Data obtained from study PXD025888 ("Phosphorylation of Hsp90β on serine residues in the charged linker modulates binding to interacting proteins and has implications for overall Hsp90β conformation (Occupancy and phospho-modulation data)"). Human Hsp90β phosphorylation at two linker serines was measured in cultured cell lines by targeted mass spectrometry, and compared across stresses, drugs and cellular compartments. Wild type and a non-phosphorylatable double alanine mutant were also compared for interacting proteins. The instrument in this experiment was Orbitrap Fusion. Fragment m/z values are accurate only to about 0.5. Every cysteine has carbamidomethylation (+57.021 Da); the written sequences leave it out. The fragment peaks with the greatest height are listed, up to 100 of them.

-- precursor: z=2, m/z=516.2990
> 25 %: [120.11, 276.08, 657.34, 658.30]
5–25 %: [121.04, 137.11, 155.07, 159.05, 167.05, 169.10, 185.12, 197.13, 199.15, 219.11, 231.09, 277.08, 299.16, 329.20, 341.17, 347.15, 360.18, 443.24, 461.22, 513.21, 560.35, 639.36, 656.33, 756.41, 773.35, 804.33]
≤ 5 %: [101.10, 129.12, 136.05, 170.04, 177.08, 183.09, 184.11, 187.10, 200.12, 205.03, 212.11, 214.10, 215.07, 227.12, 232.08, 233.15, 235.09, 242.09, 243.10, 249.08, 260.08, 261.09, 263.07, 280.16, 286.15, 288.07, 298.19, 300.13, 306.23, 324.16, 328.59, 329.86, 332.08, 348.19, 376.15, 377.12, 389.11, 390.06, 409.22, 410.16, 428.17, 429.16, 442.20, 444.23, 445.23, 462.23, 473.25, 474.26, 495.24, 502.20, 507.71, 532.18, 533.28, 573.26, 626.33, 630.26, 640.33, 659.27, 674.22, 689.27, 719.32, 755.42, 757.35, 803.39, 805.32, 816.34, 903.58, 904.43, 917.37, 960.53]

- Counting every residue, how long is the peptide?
  Peptide length = 9 residues.

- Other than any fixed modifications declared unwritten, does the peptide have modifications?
  Yes (a heavy SILAC label on R9).

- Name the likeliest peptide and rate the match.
  AGFVPVYLR(+10) (prob. 0.99)

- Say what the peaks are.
  120.11 immonium F, 136.05 immonium Y, 167.05 y1-H2O, 185.12 y1, 276.08 b3, 280.16 y2-H2O, 329.20 y5^2+, 347.15 a4, 443.24 y3-H2O, 461.22 y3, 462.23 y3 M+1, 560.35 y4, 639.36 y5-H2O, 657.34 y5, 658.30 y5 M+1, 756.41 y6, 757.35 y6 M+1